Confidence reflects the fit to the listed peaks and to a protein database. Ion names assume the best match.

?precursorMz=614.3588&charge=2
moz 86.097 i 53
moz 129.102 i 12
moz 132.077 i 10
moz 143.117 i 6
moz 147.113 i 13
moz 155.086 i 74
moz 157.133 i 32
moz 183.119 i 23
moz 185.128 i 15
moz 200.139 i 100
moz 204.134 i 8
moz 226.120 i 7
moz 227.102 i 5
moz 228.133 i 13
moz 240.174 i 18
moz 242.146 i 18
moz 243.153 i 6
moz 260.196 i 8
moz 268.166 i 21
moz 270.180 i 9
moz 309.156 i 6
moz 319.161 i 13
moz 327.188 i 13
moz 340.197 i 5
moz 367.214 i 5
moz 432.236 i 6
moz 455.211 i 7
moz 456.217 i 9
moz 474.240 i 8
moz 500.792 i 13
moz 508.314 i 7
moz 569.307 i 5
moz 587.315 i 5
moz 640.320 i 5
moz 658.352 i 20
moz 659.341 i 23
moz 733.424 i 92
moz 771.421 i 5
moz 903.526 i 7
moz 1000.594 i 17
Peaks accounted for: 147.11: y1+ +K, 260.20: y2+ +L, 508.31: y4+ +TF, 733.42: y6+ +PQ, 367.21: y6++, 903.53: y8+ +GI, 1000.59: y9+ +P, 500.79: y9++, 228.13: b2+ +NL, 129.10: y1-H2O+, 200.14: a2+, 226.12: internal PQ, 268.17: internal LPG, 587.32: internal PQTFL, 86.10: imm L/I
Peptide matches:
* NLPGIPQTFLK - very high
Calculated mass: 1226.7023 Da | Precursor mass error: +0.6 ppm | Matched intensity: 52% | Bond coverage: 6 of 10 | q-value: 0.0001 | Organism: Streptococcus pneumoniae | Observed mass: 1226.703 Da

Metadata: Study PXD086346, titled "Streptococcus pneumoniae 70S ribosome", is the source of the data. Sample source (organism): Streptococcus pneumoniae TIGR4. The sample: strain: TIGR4; material: purified 70S ribosome; extract: in-gel trypsin digest, three gel slices. The digestion used trypsin. Note that the instrument was Q Exactive HF.